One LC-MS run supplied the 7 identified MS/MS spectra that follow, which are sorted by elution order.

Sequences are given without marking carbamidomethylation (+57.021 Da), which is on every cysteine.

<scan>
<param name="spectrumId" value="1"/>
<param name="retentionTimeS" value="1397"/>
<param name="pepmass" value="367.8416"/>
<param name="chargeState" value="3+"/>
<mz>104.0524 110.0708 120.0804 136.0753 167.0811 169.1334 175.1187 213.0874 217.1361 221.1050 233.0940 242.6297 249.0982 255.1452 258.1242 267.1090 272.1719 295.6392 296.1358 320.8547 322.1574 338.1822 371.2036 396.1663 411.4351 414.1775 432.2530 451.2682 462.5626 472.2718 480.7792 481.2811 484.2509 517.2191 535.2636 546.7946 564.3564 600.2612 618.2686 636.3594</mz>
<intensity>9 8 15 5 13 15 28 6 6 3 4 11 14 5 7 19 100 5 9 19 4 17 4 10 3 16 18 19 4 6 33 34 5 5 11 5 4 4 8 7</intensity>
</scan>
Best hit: EHFFGPDPR, probability 99%
Error: -0.9 ppm
Explained intensity: 48%
Fragment matches:
175.1187,y1
272.1719,y2
484.2509,y4
242.6297,y4^2+
267.1090,b2
414.1775,b3
618.2686,b5
255.1452,y2-NH3
249.0982,b2-H2O
396.1663,b3-H2O
600.2612,b5-H2O
213.0874,internal PD
110.0708,immonium H
120.0804,immonium F

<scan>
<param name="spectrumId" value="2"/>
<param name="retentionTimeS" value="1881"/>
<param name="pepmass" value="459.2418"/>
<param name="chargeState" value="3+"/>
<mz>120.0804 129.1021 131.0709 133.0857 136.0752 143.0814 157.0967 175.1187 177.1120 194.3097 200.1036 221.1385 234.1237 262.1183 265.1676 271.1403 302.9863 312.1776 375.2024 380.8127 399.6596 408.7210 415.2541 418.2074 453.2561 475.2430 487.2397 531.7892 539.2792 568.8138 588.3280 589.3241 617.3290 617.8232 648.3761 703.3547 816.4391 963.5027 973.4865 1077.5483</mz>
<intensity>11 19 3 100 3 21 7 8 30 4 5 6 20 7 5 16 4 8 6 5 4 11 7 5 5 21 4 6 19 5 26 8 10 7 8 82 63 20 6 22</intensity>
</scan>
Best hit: AAGVNFIDIYHR, probability 99%
Error: -0.6 ppm
Explained intensity: 65%
Fragment matches:
175.1187,y1
312.1776,y2
475.2430,y3
588.3280,y4
703.3547,y5
816.4391,y6
408.7210,y6^2+
963.5027,y7
1077.5483,y8
539.2792,y8^2+
617.3290,y10^2+
143.0814,b2
200.1036,b3
129.1021,internal GV-CO
157.0967,internal GV
234.1237,internal NF-CO
262.1183,internal NF
271.1403,internal GVN
375.2024,internal NFI
418.2074,internal GVNF
120.0804,immonium F
136.0752,immonium Y

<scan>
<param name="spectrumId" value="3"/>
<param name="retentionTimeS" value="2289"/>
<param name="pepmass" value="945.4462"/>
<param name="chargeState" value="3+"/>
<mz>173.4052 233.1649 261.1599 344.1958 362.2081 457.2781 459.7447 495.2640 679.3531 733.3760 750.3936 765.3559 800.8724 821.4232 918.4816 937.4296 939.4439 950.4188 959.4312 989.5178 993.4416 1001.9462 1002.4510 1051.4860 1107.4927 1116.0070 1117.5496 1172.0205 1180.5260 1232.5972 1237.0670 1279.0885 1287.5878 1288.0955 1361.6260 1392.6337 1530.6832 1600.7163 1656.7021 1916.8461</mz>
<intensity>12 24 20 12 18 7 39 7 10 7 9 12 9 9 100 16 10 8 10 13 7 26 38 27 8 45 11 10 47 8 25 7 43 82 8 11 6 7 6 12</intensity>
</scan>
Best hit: LFTLEEVECIAHCDQAPAAQVNYR, probability 99%
Error: +0.1 ppm
Explained intensity: 93%
Fragment matches:
679.3531,y5
750.3936,y6
821.4232,y7
918.4816,y8
459.7447,y8^2+
989.5178,y9
495.2640,y9^2+
1232.5972,y11
1392.6337,y12
765.3559,y13^2+
1600.7163,y14
800.8724,y14^2+
937.4296,y16^2+
1001.9462,y17^2+
1051.4860,y18^2+
1116.0070,y19^2+
1180.5260,y20^2+
1237.0670,y21^2+
1287.5878,y22^2+
261.1599,b2
362.2081,b3
733.3760,b6
1916.8461,b16
993.4416,y17-NH3^2+
1107.4927,y19-NH3^2+
1172.0205,y20-NH3^2+
1279.0885,y22-NH3^2+
344.1958,b3-H2O
457.2781,b4-H2O
950.4188,b16-NH3^2+
233.1649,a2
939.4439,precursor-H2O^3+
1002.4510,y17^2+ 13C
1288.0955,y22^2+ 13C

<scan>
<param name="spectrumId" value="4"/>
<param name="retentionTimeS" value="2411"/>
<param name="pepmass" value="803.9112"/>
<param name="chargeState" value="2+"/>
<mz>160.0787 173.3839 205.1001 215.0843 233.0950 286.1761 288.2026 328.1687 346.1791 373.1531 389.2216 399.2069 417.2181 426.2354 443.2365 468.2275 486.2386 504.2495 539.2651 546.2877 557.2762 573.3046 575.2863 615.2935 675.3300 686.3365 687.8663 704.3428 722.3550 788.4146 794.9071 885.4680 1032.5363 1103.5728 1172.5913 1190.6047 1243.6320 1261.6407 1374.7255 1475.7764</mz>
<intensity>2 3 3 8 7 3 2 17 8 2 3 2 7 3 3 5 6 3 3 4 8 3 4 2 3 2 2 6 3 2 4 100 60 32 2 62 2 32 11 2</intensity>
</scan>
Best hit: MTLASAFPLEEELR, probability 99%
Error: +0.4 ppm
Explained intensity: 94%
Fragment matches:
288.2026,y2
546.2877,y4
675.3300,y5
788.4146,y6
885.4680,y7
443.2365,y7^2+
1032.5363,y8
1103.5728,y9
1190.6047,y10
1261.6407,y11
1374.7255,y12
687.8663,y12^2+
1475.7764,y13
233.0950,b2
346.1791,b3
417.2181,b4
504.2495,b5
575.2863,b6
722.3550,b7
1172.5913,y10-H2O
1243.6320,y11-H2O
215.0843,b2-H2O
328.1687,b3-H2O
399.2069,b4-H2O
486.2386,b5-H2O
557.2762,b6-H2O
704.3428,b7-H2O
205.1001,a2
389.2216,a4
794.9071,precursor-H2O^2+
286.1761,internal TLA

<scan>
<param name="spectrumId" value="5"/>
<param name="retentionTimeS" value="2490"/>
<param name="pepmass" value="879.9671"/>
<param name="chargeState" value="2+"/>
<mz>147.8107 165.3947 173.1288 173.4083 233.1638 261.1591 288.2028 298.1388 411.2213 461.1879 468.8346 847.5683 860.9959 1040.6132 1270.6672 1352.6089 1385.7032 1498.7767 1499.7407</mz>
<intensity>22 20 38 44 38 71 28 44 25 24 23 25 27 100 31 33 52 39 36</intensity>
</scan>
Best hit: IFIDDDPNITVLDIR, probability 90%
Error: -0.2 ppm
Explained intensity: 50%
Fragment matches:
288.2028,y2
1040.6132,y9
1270.6672,y11
1385.7032,y12
1498.7767,y13
261.1591,b2
233.1638,a2

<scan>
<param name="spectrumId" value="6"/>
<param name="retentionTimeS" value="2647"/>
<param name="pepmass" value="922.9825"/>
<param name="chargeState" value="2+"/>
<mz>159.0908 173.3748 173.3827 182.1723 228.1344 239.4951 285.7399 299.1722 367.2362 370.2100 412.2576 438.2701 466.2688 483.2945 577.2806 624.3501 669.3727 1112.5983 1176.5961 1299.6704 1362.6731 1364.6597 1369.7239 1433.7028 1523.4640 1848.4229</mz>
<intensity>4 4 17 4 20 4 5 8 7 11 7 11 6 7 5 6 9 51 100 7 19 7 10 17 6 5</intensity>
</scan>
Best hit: LNLAAWPSVVETM[Oxidation]IER, probability 90%
Error: +0.1 ppm
Explained intensity: 73%
Fragment matches:
1176.5961,y10
1362.6731,y11
1433.7028,y12
228.1344,b2
412.2576,b4
483.2945,b5
669.3727,b6
1112.5983,y10-CH4SO
466.2688,b5-NH3
299.1722,internal NLA
370.2100,internal NLAA
159.0908,immonium W

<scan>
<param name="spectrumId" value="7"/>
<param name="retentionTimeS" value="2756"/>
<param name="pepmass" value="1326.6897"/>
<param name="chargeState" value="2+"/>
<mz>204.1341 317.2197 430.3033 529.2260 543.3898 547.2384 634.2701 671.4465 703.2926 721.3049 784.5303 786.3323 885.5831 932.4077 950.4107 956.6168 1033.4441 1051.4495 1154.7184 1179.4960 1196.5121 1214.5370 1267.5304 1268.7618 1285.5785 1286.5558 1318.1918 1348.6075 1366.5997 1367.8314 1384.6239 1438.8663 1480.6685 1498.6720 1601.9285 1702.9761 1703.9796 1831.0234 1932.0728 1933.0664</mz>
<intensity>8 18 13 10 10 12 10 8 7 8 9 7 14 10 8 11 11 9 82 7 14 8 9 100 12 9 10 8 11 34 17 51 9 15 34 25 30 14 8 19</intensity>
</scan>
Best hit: STSEAASSTQTYAVNPTATLQLLLGK, probability 99%
Error: -0.2 ppm
Explained intensity: 90%
Fragment matches:
204.1341,y2
317.2197,y3
430.3033,y4
543.3898,y5
671.4465,y6
784.5303,y7
885.5831,y8
956.6168,y9
1154.7184,y11
1268.7618,y12
1367.8314,y13
1438.8663,y14
1601.9285,y15
1702.9761,y16
1831.0234,y17
1932.0728,y18
547.2384,b6
634.2701,b7
721.3049,b8
950.4107,b10
1051.4495,b11
1214.5370,b12
1384.6239,b14
1498.6720,b15
529.2260,b6-H2O
703.2926,b8-H2O
932.4077,b10-H2O
1033.4441,b11-H2O
1196.5121,b12-H2O
1366.5997,b14-H2O
1480.6685,b15-H2O
1318.1918,precursor-NH3^2+
1703.9796,y16 13C

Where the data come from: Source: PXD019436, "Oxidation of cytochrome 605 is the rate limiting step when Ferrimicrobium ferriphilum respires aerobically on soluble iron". The sample material stems from Ferrimicrobium acidiphilum DSM 19497. The study asks which respiratory proteins let the acidophilic actinobacterium Ferrimicrobium acidiphilum oxidise extracellular ferrous iron, combining in situ absorbance kinetics on intact cells with genomic and proteomic analysis. For the proteome, a single cell pellet was digested and fractionated offline into 12 fractions, each analysed by LC-MS/MS. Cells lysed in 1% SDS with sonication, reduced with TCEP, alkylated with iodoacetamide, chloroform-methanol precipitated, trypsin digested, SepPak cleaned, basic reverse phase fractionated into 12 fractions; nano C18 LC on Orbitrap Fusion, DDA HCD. Sample conditions: strain: DSM 19497; material: cells. Proteins were cut into peptides with trypsin. The instrument in this experiment was Orbitrap Fusion; ions were fragmented by HCD.